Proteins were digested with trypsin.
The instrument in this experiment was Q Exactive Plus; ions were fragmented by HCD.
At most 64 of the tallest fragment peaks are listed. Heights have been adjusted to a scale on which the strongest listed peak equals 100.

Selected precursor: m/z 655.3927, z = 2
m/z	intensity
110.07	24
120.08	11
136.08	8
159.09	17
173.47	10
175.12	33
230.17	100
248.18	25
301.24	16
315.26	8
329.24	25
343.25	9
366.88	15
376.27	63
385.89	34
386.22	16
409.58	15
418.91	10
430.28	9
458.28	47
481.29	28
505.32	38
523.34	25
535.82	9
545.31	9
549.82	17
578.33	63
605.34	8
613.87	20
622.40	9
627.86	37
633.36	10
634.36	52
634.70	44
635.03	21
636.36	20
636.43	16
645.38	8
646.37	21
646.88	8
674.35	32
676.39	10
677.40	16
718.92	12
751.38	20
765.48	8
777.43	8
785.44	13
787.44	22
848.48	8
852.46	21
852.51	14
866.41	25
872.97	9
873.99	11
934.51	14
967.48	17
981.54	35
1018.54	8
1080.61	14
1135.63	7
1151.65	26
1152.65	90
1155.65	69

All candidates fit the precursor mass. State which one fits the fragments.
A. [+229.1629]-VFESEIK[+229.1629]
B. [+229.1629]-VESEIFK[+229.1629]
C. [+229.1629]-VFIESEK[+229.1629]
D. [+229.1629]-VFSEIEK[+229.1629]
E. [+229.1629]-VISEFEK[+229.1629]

B, which is [+229.1629]-VESEIFK[+229.1629]. b and y ions with a match: 5 for A, 12 for B, 5 for C, 5 for D and 5 for E.

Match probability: 99%
Assignments: y1 376.27, y2 523.34, y3 636.43, y4 765.48, y5 852.51, y6 981.54, b1 329.24, b2 458.28, b3 545.31, b4 674.35, b5 787.44, b6 934.51, a1 301.24, a2 430.28, precursor-NH3^2 646.88, F immonium 120.08, intact tag 230.17
Probable co-eluting peptide: [+229.1629]-LDFATATSVR (2+, m/z 655.37): y1 175.12, b3 605.34, b4 676.39, b5 777.43, y8 852.46, y9 967.48